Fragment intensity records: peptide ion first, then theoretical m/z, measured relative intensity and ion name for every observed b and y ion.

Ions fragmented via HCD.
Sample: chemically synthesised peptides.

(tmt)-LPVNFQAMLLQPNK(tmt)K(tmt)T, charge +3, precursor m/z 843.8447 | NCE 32
343.254 100 b1
523.342 56 y5^2
539.375 11 b3
587.371 22 y6^2
643.913 17 y7^2
653.418 22 b4
700.456 11 y8^2
765.976 11 y9^2
800.487 11 b5
801.494 17 y10^2
865.524 6 y11^2
928.545 11 b6
996.079 11 y13^2
999.582 17 b7
1045.677 89 y5
1094.140 72 y15^2
1130.623 17 b8
1173.736 22 y6
1243.707 11 b9
1286.820 17 y7
1356.791 11 b10
1399.904 6 y8

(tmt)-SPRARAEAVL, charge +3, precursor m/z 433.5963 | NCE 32
132.102 100 y1
231.170 18 y2
285.682 14 b3^2
317.202 14 b1
399.251 9 b5^2
434.769 9 b6^2
491.793 27 y9^2
499.291 68 b7^2
534.809 100 b8^2
570.356 91 b3
584.343 45 b9^2
729.425 9 y7

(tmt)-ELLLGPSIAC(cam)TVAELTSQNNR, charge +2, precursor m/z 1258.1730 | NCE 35
175.119 8 y1
289.162 5 y2
359.213 42 b1
403.205 4 y3
472.297 67 b2
531.263 3 y4
585.381 100 b3
618.295 7 y5
698.465 70 b4
719.343 9 y6
755.486 40 b5
832.427 15 y7
852.539 1 b6
939.571 9 b7
961.470 7 y8
1032.507 13 y9
1052.655 8 b8
1123.692 8 b9
1131.575 7 y10
1232.623 7 y11
1283.723 3 b10
1384.771 3 b11
1392.654 11 y12
1463.691 21 y13
1483.839 4 b12
1554.876 2 b13
1576.775 5 y14
1663.807 4 y15
1683.919 4 b14
1760.860 22 y16
1817.881 43 y17
1930.965 17 y18

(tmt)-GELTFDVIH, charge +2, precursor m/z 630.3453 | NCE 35
156.077 100 y1
269.161 17 y2
368.229 4 y3
416.234 7 b2
529.318 11 b3
777.434 6 b5
892.461 92 b6
991.530 37 b7
1104.614 13 b8

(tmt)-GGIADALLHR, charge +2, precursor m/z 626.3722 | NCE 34
175.119 67 y1
287.192 5 b1
312.178 8 y2
344.213 6 b2
425.262 2 y3
457.297 10 b3
538.346 2 y4
539.316 5 b9^2
609.383 100 y5
643.361 93 b5
714.398 18 b6
724.410 4 y6
795.447 9 y7
827.482 33 b7
908.531 2 y8
940.567 33 b8
965.553 4 y9
1077.625 14 b9

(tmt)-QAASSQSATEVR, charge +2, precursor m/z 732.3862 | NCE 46
175.119 100 y1
274.187 92 y2
358.229 69 b1
429.266 52 b2
500.303 44 b3
587.335 38 b4
674.367 22 b5
802.426 21 b6
889.458 18 b7
960.495 9 b8
964.469 14 y9
1106.544 17 y11

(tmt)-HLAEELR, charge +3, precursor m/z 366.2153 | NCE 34
175.119 19 y1
184.118 14 b1^2
240.660 7 b2^2
276.179 2 b3^2
288.203 28 y2
340.700 2 b4^2
367.229 100 b1
417.246 13 y3
480.313 11 b2
546.288 25 y4
551.350 4 b3
617.325 29 y5
680.393 1 b4
730.409 2 y6

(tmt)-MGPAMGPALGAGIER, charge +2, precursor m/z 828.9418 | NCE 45
175.119 100 y1
304.162 7 y2
361.211 55 b1
418.232 45 b2
474.267 6 y4
515.285 9 b3
545.304 6 y5
586.322 57 b4
602.326 16 y6
715.410 8 y7
717.363 21 b5
774.384 58 b6
883.500 10 y9
940.521 18 y10
942.474 18 b8
1055.558 5 b9
1071.562 7 y11
1112.579 5 b10
1239.651 7 y13
1240.638 5 b12
1296.673 8 y14

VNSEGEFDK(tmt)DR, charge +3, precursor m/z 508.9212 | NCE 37
175.119 75 y1
214.119 33 b2
290.146 5 y2
301.151 4 b3
324.206 69 y3^2
381.719 10 y4^2
455.253 34 y5^2
519.775 7 y6^2
548.285 95 y7^2
612.807 25 y8^2
656.323 100 y9^2
713.344 59 y10^2
909.499 4 y5
1095.563 5 y7

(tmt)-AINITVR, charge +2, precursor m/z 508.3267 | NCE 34
175.119 100 y1
274.187 7 y2
301.207 22 b1
375.235 4 y3
414.291 16 b2
488.319 3 y4
528.334 52 b3
602.362 13 y5
641.418 45 b4
715.446 20 y6
742.466 53 b5
841.534 21 b6